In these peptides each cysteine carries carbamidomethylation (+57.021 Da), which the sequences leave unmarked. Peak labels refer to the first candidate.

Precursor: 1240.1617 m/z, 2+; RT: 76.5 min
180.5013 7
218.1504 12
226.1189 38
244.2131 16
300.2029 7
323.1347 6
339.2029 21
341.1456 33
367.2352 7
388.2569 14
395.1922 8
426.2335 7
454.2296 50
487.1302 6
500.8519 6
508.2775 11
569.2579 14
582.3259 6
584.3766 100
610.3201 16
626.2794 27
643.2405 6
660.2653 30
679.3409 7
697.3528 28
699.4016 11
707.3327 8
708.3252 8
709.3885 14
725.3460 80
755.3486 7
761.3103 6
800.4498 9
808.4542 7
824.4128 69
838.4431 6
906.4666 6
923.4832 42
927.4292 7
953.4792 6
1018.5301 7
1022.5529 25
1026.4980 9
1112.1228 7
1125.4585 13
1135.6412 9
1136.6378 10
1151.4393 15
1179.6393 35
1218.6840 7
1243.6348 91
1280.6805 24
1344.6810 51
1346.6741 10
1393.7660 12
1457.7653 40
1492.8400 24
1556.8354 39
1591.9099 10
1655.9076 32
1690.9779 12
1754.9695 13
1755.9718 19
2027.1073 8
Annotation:
218.1504 y2
388.2569 y4
584.3766 y6
699.4016 y7
800.4498 y8
1018.5301 y10
1243.6348 y12
1344.6810 y13
1457.7653 y14
1556.8354 y15
1655.9076 y16
1754.9695 y17
341.1456 b3
454.2296 b4
569.2579 b5
626.2794 b6
725.3460 b7
824.4128 b8
923.4832 b9
1022.5529 b10
1135.6412 b11
1179.6393 y12-CH4SO
1280.6805 y13-CH4SO
1393.7660 y14-CH4SO
1492.8400 y15-CH4SO
1591.9099 y16-CH4SO
1690.9779 y17-CH4SO
323.1347 b3-H2O
707.3327 b7-H2O
708.3252 b7-NH3
1218.6840 b12-H2O
426.2335 a4
697.3528 a7
226.1189 int. PQ
339.2029 int. PQI
367.2352 int. PVAV
610.3201 int. PQIDGV
660.2653 int. PQAM(+15.99)TD
1136.6378 b11 M+1
1755.9718 y17 M+1
Proposed peptide: DPQIDGVVVVLTPQAM(+15.99)TDPVAVAK (very high)
Calculated mass: 2478.3040 Da | Mass error: +2.0 ppm | Share of listed intensity explained: 84% | Bond coverage: 16 of 23 | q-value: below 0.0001 | Species: Entamoeba histolytica | Neutral mass: 2478.309 Da | Stretches of unproven order: D1-Q3, P13-Q14, A15-M16, P19-V20, A21-V22, A23-K24

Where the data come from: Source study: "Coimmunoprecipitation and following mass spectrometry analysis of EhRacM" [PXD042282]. Sample: Entamoeba histolytica HM-1:IMSS. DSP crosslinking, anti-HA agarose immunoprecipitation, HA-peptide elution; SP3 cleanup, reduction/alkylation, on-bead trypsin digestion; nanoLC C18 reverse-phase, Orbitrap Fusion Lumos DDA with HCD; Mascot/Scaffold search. The sample: strain: HM-1:IMSS; material: trophozoites; genotype: HA-EhRacM overexpression; treatment: DSP crosslinking; medium: BIS medium; extract: anti-HA co-immunoprecipitation eluate. The digesting enzyme was trypsin. The data come from Orbitrap Fusion Lumos.